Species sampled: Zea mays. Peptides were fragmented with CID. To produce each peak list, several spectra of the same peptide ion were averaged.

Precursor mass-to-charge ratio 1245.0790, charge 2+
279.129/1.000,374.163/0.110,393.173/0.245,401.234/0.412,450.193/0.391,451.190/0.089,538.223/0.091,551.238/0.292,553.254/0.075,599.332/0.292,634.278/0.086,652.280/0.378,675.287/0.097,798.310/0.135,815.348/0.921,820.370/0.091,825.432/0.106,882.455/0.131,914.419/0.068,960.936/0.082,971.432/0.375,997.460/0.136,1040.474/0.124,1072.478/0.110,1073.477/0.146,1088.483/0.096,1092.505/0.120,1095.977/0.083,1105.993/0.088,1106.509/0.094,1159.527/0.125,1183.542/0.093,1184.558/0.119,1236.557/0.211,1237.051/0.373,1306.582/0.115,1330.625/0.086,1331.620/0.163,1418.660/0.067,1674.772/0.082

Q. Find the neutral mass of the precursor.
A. Applying (m/z − 1.00728) × 2 yields 2488.143 Da.

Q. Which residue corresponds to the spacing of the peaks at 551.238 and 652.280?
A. That is a gap of 101.042, so it matches threonine (T) (residue mass 101.048).

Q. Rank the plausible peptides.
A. SLVTPTPEGDWFSTGVYTTGNPY
Estimated confidence: 99%
Lower-ranked matches: -

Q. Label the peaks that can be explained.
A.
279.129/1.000 y2,374.163/0.110 TTGN internal,393.173/0.245 y3,401.234/0.412 b4,450.193/0.391 y4,451.190/0.089 y4 M+1,538.223/0.091 n/a,551.238/0.292 y5,553.254/0.075 n/a,599.332/0.292 b6,634.278/0.086 y6-H2O,652.280/0.378 y6,675.287/0.097 n/a,798.310/0.135 y7-NH3,815.348/0.921 y7,820.370/0.091 n/a,825.432/0.106 b8,882.455/0.131 b9,914.419/0.068 y8,960.936/0.082 n/a,971.432/0.375 y9,997.460/0.136 b10,1040.474/0.124 n/a,1072.478/0.110 y10,1073.477/0.146 y10 M+1,1088.483/0.096 n/a,1092.505/0.120 n/a,1095.977/0.083 n/a,1105.993/0.088 n/a,1106.509/0.094 n/a,1159.527/0.125 y11,1183.542/0.093 b11,1184.558/0.119 b11 M+1,1236.557/0.211 p-NH3++,1237.051/0.373 p-NH3++ M+1,1306.582/0.115 y12,1330.625/0.086 b12,1331.620/0.163 n/a,1418.660/0.067 n/a,1674.772/0.082 b16

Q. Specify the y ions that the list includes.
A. y2, y3, y4, y5, y6, y7, y8, y9, y10, y11 and y12.

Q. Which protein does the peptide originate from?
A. Malate dehydrogenase [NADP], chloroplastic (P15719), residues 337 to 359.

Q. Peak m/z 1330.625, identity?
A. The ion at m/z 1330.625 is b12, corresponding to the first 12 residues (SLVTPTPEGDWF), charge 1+.